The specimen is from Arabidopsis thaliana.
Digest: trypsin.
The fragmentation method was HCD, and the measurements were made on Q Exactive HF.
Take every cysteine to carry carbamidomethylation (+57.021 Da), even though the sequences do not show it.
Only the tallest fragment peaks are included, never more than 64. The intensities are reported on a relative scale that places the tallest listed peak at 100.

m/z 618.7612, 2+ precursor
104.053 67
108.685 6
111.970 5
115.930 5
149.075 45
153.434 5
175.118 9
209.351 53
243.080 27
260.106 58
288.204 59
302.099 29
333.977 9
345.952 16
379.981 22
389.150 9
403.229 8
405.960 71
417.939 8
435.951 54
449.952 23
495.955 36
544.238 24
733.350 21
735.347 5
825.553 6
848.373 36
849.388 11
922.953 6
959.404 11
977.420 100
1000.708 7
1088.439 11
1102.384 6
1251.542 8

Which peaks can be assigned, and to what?
175.118 (y1 +R), 288.204 (y2 +L), 403.229 (y3 +D), 733.350 (y6 +NTD), 848.373 (y7 +D), 977.420 (y8 +E), 260.106 (b2 +MQ), 389.150 (b3 +E), 959.404 (y8-H2O), 1088.439 (y9-NH3), 544.238 (y9-H2O++), 243.080 (b2-NH3), 104.053 (imm(M))

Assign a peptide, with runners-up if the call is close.
MQEDNTDDLR
Match probability: 99%

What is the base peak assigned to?
The signal at m/z 977.420 corresponds to y8, namely the last 8 residues (EDNTDDLR), charge 1+.